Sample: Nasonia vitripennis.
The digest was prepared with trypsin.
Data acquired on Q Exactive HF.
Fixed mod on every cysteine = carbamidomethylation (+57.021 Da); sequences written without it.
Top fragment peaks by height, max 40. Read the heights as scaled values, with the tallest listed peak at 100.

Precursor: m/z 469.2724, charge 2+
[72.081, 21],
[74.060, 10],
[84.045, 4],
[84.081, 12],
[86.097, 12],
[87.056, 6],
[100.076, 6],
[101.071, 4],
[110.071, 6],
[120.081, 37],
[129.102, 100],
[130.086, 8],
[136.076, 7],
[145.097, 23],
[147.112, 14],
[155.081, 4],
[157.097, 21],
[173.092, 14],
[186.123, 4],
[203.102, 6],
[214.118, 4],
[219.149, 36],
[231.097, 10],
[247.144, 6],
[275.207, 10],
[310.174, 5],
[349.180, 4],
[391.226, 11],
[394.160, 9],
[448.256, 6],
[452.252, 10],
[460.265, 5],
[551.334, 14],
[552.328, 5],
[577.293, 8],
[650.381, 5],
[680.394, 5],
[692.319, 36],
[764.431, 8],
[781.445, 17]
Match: GVTEYLKK (very strong)
Mods: none | Molecular formula: C43H72N10O13 | Calculated monoisotopic mass: 936.5280 Da | Backbone bonds with an ion: 4 of 7 | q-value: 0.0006 | Precursor neutral mass: 936.530 Da
Explained peaks:
72.081 → imm V
74.060 → imm T
84.045 → imm E-18
84.081 → imm K-17
86.097 → imm L/I
129.102 → a2
130.086 → y1-17
136.076 → imm Y
147.112 → y1
157.097 → b2
203.102 → TE-28 internal
231.097 → TE internal
275.207 → y2
391.226 → y6^2+
394.160 → TEY internal
460.265 → p-18^2+
680.394 → y5
781.445 → y6